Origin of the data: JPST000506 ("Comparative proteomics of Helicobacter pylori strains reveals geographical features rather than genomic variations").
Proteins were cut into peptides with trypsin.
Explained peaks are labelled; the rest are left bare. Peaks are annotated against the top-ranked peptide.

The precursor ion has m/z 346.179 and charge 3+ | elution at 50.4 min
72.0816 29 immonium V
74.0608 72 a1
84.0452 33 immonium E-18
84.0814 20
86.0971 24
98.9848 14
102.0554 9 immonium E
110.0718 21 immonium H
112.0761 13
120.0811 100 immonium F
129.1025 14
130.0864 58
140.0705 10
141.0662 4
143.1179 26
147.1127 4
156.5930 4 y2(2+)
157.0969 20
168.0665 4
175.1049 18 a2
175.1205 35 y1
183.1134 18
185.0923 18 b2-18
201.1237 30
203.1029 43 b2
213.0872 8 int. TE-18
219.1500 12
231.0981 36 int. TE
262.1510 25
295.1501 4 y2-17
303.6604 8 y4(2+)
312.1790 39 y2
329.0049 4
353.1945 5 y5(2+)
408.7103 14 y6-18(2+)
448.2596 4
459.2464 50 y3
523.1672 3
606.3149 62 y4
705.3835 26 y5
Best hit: TTEVFFHR - confident
Mods: none; Formula: C48H69N13O13; Organism: Helicobacter pylori; Order taken from the database: none